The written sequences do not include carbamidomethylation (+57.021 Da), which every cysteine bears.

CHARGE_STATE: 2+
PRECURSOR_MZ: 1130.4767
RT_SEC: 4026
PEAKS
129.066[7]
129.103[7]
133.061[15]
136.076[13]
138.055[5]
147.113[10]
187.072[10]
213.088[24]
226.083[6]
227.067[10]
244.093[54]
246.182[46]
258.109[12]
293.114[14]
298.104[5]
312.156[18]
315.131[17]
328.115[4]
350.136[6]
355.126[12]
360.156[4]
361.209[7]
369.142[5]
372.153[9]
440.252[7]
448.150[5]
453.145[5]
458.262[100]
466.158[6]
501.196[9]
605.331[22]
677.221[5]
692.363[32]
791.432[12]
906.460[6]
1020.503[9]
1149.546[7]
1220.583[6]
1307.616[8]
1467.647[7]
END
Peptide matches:
1. DQAGEYECSAENDVSFPDVK, probability 99%
PTMs: only the fixed ones; Explained intensity: 93%
What each peak is:
mz,ion
147.11,y1+
246.18,y2+
361.21,y3+
458.26,y4+
605.33,y5+
692.36,y6+
791.43,y7+
906.46,y8+
1020.50,y9+
1149.55,y10+
1220.58,y11+
1307.62,y12+
1467.65,y13+
244.09,b2+
315.13,b3+
372.15,b4+
501.20,b5+
129.10,y1-H2O+
440.25,y4-H2O+
226.08,b2-H2O+
227.07,b2-NH3+
298.10,b3-NH3+
355.13,b4-NH3+
129.07,internal AG
187.07,internal GE
213.09,internal PD
258.11,internal AGE
293.11,internal EY
312.16,internal PDV
350.14,internal GEY
360.16,internal FPD
448.15,internal ECSA
453.15,internal YEC
136.08,imm. Y

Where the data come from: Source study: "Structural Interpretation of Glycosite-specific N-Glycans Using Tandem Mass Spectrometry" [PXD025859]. Sample details: organism: Mus musculus; material: brain; treatment: hexosaminidase. Proteolysis: trypsin. Setup: Orbitrap Fusion Lumos, HCD.